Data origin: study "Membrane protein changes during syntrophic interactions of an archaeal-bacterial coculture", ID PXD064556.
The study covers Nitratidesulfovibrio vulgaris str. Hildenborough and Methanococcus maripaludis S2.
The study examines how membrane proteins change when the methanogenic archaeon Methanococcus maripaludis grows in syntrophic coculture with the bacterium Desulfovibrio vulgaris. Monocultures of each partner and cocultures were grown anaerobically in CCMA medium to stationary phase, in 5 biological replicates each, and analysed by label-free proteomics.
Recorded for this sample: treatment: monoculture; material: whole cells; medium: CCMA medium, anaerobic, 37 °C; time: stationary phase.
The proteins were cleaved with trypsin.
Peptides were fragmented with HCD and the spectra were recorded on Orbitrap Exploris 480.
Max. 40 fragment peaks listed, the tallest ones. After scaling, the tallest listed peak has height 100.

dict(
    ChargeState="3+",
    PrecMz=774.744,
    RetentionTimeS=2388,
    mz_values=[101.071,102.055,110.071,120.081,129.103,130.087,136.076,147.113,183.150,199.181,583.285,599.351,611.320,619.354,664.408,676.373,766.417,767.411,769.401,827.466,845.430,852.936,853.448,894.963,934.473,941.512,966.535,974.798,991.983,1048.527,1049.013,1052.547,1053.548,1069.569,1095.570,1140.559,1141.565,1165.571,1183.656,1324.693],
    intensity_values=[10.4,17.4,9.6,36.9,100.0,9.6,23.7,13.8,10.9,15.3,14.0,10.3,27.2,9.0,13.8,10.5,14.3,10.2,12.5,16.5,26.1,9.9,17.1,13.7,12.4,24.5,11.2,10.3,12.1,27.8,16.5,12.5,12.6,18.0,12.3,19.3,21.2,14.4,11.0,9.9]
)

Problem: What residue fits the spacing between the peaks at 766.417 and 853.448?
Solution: They sit 87.031 apart, and that matches serine (S) (residue mass 87.032).

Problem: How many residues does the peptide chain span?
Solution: 19 residues in total.

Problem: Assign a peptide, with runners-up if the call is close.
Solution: KVLDYFSGTELQNYFEKLK (prob. 99%)

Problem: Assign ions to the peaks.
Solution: 129.103 [y1-H2O], 120.081 [imm(F)], 941.512 [y7], 136.076 [imm(Y)], 1141.565 [b10+i], 1140.559 [b10], 1069.569 [y8], 102.055 [imm(E)], 853.448 [b7], 827.466 [y6], 766.417 [b6], 664.408 [y5], 147.113 [y1], 1053.548 [y8-NH3+i], 1052.547 [y8-NH3], 101.071 [imm(Q)], 130.087 [y1-NH3]

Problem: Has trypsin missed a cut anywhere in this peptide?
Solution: Yes: after K1 and K17 (2 in all).